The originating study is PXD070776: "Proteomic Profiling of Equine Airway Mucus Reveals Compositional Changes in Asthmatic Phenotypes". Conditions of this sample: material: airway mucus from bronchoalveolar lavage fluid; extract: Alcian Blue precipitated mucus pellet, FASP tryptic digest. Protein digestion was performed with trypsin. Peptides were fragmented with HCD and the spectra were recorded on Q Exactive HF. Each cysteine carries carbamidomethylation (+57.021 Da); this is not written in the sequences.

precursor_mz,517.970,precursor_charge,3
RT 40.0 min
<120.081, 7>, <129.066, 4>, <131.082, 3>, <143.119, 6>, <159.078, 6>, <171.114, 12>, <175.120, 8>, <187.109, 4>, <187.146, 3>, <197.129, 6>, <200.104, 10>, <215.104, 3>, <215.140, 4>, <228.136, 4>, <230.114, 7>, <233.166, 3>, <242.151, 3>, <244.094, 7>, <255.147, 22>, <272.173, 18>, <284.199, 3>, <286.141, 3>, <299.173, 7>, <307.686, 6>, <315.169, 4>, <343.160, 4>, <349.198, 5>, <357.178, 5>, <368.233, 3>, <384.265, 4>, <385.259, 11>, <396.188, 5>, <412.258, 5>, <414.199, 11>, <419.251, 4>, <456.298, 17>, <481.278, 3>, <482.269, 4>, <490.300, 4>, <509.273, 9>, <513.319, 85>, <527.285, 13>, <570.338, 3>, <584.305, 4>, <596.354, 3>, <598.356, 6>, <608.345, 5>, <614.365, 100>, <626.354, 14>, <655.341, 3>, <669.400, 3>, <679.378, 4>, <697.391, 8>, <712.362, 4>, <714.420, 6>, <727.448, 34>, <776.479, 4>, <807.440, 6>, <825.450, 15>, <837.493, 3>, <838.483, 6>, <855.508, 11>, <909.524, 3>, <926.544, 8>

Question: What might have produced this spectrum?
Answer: LGLGADVAQITGALPR
Match confidence: high

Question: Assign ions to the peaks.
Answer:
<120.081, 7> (?), <129.066, 4> (GA internal), <131.082, 3> (TG-CO internal), <143.119, 6> (a2), <159.078, 6> (TG internal), <171.114, 12> (b2), <175.120, 8> (y1), <187.109, 4> (DV-CO internal), <187.146, 3> (IT-CO internal), <197.129, 6> (IT-H2O internal), <200.104, 10> (AQ internal), <215.104, 3> (DV internal), <215.140, 4> (IT internal), <228.136, 4> (GLG internal), <230.114, 7> (TGA internal), <233.166, 3> (?), <242.151, 3> (QI internal), <244.094, 7> (GAD internal), <255.147, 22> (y2-NH3), <272.173, 18> (y2), <284.199, 3> (b3), <286.141, 3> (ADV internal), <299.173, 7> (y6-NH3^2+), <307.686, 6> (y6^2+), <315.169, 4> (?), <343.160, 4> (?), <349.198, 5> (?), <357.178, 5> (LGAD internal), <368.233, 3> (y3-NH3), <384.265, 4> (a5), <385.259, 11> (y3), <396.188, 5> (?), <412.258, 5> (b5), <414.199, 11> (DVAQ internal), <419.251, 4> (y8-H2O^2+), <456.298, 17> (y4), <481.278, 3> (?), <482.269, 4> (?), <490.300, 4> (?), <509.273, 9> (b6-H2O), <513.319, 85> (y5), <527.285, 13> (b6), <570.338, 3> (?), <584.305, 4> (?), <596.354, 3> (y6-H2O), <598.356, 6> (a7), <608.345, 5> (b7-H2O), <614.365, 100> (y6), <626.354, 14> (b7), <655.341, 3> (?), <669.400, 3> (a8), <679.378, 4> (b8-H2O), <697.391, 8> (b8), <712.362, 4> (?), <714.420, 6> (?), <727.448, 34> (y7), <776.479, 4> (?), <807.440, 6> (b9-H2O), <825.450, 15> (b9), <837.493, 3> (y8-H2O), <838.483, 6> (y8-NH3), <855.508, 11> (y8), <909.524, 3> (y9-NH3), <926.544, 8> (y9)

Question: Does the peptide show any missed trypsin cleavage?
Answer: No.

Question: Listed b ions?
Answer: b2, b3, b5, b6, b7, b8 and b9.